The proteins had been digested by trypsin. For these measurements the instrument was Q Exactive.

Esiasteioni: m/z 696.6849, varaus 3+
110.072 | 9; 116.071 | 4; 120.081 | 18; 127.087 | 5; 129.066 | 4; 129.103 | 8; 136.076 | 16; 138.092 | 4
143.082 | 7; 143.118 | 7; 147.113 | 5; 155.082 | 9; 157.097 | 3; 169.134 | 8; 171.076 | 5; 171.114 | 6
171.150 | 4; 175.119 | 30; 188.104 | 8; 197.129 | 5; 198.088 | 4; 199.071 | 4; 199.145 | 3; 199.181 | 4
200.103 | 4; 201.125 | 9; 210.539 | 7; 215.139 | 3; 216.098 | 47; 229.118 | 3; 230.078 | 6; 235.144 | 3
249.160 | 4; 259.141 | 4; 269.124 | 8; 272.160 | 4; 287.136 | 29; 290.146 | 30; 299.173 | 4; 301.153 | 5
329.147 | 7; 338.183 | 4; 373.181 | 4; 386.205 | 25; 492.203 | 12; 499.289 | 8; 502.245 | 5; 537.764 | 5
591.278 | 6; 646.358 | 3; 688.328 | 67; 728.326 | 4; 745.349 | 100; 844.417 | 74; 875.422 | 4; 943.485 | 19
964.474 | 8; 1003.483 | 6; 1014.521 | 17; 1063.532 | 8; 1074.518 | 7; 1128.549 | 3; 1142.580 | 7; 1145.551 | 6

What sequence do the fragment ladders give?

A neutral mass of 2087.033 Da follows from the precursor at m/z 696.6849 with charge 3+.

y series read C-terminus first; origin at water plus a proton (19.018):
y1 175.119: +156.101 = R
y2 290.146: +115.027 = D
y4 492.203: +202.057 = tentatively D + S, order unknown
y5 591.278: +99.075 = V
y6 688.328: +97.050 = P
y7 745.349: +57.021 = G
y8 844.417: +99.068 = V
y9 943.485: +99.068 = V
y10 1014.521: +71.036 = A
y 1142.580: +128.059 = tentatively Q, or A + G, order unknown
Subtract the last y ion from the whole peptide (MH+): 945.46 = a gap, not read here

Reading from the N-terminal end, the b series starts at a proton (1.007):
b2 216.098: +215.091 = tentatively N + T, or Q + S, order unknown
b3 287.136: +71.038 = A
b4 386.205: +99.069 = V
b5 499.289: +113.084 = L/I
b6 646.358: +147.069 = F
b 875.422: +229.064 = tentatively D + N, order unknown
b 1003.483: +128.061 = tentatively Q, or A + G, order unknown
b 1074.518: +71.035 = A
b 1145.551: +71.033 = A

Given the precursor mass, the b ion at 875.422 and the y ion at 1142.580 break bonds that are 71.05 apart: A
Given the precursor mass, the b ion at 1003.483 and the y ion at 1142.580 break bonds that are 57.02 apart: G

Result: [gap 215.091]AVLF[gap 229.064]AGAAVVGPV[gap 202.057]DR, incomplete where a mass is shown. I and L are not distinguished.

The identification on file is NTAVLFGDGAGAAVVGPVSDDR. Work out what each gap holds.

Gap 215.091 -> NT (215.091)
Gap 229.064 -> GDG (229.070)
Gap 202.057 -> SD (202.059)
The whole peptide comes to 2087.028 Da, against 2087.033 measured.

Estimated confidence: near certain
Identified fragments:
m/z 120.081: F immonium
m/z 127.087: internal-GP-CO
m/z 129.066: internal-GA
m/z 129.103: internal-VG-CO
m/z 143.082: internal-AA
m/z 143.118: internal-AV-CO
m/z 155.082: internal-GP
m/z 157.097: internal-VG
m/z 169.134: internal-PV-CO
m/z 171.114: internal-AV
m/z 171.150: internal-VV-CO
m/z 175.119: y1
m/z 188.104: a2
m/z 197.129: internal-PV
m/z 198.088: b2-H2O
m/z 199.071: b2-NH3
m/z 199.145: internal-VV
m/z 200.103: internal-AGA
m/z 216.098: b2
m/z 230.078: internal-GDG
m/z 259.141: a3
m/z 269.124: b3-H2O
m/z 272.160: internal-TAV
m/z 287.136: b3
m/z 290.146: y2
m/z 299.173: internal-GAAV
m/z 373.181: y7^2
m/z 386.205: b4
m/z 492.203: y4
m/z 499.289: b5
m/z 591.278: y5
m/z 646.358: b6
m/z 688.328: y6
m/z 728.326: y7-NH3
m/z 745.349: y7
m/z 844.417: y8
m/z 875.422: b9
m/z 943.485: y9
m/z 1003.483: b11
m/z 1014.521: y10
m/z 1074.518: b12
m/z 1142.580: y12
m/z 1145.551: b13